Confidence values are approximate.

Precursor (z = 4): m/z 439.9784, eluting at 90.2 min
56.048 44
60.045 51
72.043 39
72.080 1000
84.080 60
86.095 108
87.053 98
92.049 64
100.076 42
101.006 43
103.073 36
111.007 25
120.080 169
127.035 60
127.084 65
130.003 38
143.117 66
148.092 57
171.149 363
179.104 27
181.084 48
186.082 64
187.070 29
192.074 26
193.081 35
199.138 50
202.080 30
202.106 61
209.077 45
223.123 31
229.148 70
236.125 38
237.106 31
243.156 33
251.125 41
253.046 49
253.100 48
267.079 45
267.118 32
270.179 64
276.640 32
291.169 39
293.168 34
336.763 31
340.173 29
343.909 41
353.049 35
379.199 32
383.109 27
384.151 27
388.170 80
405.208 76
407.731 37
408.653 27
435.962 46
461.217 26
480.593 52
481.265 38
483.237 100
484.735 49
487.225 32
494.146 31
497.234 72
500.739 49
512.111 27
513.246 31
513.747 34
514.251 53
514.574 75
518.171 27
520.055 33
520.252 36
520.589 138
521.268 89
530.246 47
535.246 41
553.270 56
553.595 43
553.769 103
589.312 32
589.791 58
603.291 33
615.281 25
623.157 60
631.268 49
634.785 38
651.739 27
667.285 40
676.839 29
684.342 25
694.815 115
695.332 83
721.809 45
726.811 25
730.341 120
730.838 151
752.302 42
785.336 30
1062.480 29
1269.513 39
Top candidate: no peptide assigned
Measured neutral mass: 1755.884 Da

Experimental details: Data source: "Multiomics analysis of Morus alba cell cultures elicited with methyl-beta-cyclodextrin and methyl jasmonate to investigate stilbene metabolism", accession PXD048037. Source species: Morus alba. Proteolytic enzyme: trypsin. How were the spectra acquired? On 6550 iFunnel Q-TOF LC/MS, using CID.